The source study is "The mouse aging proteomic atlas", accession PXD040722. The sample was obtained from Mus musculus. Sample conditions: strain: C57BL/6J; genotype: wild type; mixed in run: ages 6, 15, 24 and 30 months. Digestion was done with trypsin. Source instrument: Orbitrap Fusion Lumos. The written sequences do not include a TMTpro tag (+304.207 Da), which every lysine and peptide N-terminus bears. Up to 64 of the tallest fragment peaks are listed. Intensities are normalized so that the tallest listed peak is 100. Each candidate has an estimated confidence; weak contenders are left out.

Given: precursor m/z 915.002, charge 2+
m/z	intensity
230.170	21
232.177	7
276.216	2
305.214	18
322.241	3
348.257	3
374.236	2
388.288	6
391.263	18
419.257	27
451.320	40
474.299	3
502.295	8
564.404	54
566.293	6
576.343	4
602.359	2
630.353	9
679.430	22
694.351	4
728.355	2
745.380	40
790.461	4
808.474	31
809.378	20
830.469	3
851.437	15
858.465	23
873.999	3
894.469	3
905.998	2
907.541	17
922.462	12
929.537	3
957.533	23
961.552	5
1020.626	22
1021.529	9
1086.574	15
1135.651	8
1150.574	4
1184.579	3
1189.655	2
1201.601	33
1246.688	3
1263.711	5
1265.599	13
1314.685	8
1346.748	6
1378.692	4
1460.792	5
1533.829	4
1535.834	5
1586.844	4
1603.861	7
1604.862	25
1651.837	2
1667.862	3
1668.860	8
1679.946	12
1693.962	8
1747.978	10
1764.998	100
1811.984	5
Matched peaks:
y_1 +K: 451.320
y_2 +L: 564.404
y_3 +D: 679.430
y_4 +E: 808.474
y_5 +V: 907.541
y_6 +L: 1020.626
y_7 +D: 1135.651
y_8 +Q: 1263.711
b_1 +N: 419.257
b_2 +M[Oxidation]: 566.293
b_3 +Q: 694.351
b_4 +D: 809.378
b_5 +L: 922.462
b_6 +V: 1021.529
b_7 +E: 1150.574
b_8 +D: 1265.599
b_9 +L: 1378.692
y_4-H2O: 790.461
y_8-NH3: 1246.688
y_9-CH4SO: 1346.748
b_2-CH4SO: 502.295
b_3-CH4SO: 630.353
b_4-CH4SO: 745.380
b_5-CH4SO: 858.465
b_6-CH4SO: 957.533
b_7-CH4SO: 1086.574
b_8-CH4SO: 1201.601
b_9-CH4SO: 1314.685
a_1: 391.263
a_5: 894.469
p-H2O(2+): 905.998
whole tag: 305.214
Proposed peptide: NM[Oxidation]QDLVEDLK
Confidence: 0.99
Alternatives: none
PTMs: oxidation on M2
Matched intensity: 64%
Bonds covered: 9 of 9
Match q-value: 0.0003
Species: Homo sapiens
Residues the ladder does not order: none